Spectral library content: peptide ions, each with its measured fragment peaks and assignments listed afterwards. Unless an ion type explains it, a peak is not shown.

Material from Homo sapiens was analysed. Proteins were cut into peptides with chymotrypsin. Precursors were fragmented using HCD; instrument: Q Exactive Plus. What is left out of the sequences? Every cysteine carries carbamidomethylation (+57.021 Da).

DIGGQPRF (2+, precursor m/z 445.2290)
101.071	3	Imm-Q
120.081	6	Imm-F
166.086	3	y1
201.123	100	a2
229.117	8	b2
243.108	1	int GGQ
254.160	2	int PR
402.213	7	y3-17
419.239	9	y3
547.297	1	y4
604.318	7	y5
644.315	2	y6-17
661.340	86	y6
Est. probability: 99%

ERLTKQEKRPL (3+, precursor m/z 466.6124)
101.072	16	Imm-Q
102.056	14	a1
132.102	8	y1
229.155	22	y2
269.123	11	b2-17
286.151	7	b2
369.717	29	b6-18(2+)
370.212	19	b6-17(2+)
376.725	34	y6-18(2+)
377.218	41	y6-17(2+)
378.723	18	b6(2+)
385.256	16	y3
385.729	8	y6(2+)
399.240	6	b3
414.248	8	int EKR
423.598	43	y10(3+)
443.244	8	b7(2+)
449.780	8	y7(2+)
460.611	53	p-18(3+)
460.938	100	p-17(3+)
472.288	9	a4
482.273	16	b4-18
500.283	27	b4
513.352	40	y4
556.841	7	y9(2+)
585.340	8	b9(2+)
628.378	66	b5
642.395	65	y5
753.426	13	y6-17
770.454	25	y6
Est. probability: 99%